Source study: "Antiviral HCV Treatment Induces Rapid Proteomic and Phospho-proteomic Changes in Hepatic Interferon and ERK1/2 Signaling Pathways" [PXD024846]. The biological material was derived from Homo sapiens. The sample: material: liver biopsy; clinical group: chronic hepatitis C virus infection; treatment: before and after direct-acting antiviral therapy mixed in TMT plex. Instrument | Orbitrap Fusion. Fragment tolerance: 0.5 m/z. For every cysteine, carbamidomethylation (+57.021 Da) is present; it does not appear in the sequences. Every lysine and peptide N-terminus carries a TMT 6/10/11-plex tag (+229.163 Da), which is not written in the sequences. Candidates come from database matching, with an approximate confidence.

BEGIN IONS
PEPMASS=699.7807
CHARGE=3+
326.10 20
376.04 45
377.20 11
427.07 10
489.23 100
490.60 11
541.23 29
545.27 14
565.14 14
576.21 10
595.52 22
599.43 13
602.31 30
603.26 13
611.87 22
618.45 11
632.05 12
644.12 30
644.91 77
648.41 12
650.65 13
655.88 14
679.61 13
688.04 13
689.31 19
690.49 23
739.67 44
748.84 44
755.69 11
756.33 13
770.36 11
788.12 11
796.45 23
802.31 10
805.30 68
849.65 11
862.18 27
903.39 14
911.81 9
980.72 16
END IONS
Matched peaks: y(1) (376.04), y(2) (489.23), y(3) (602.31), y(5) (802.31), y(6) (903.39), b(4)^2+ (490.60), b(5)^2+ (541.23), b(7)^2+ (648.41), b(9)^2+ (748.84), b(10)^2+ (805.30), b(7)-98^2+ (599.43), y(11)^2+ or b(10)-98^2+ (756.33), y(1) isotope (377.20), y(3) isotope (603.26)
Rank 1: KS(ph)LLTLTSLLLK [fair, 80%] / KSLLT(ph)LTSLLLK [speculative, 15%]
The peaks do not settle the modification site.
Measured neutral mass: 2096.320 Da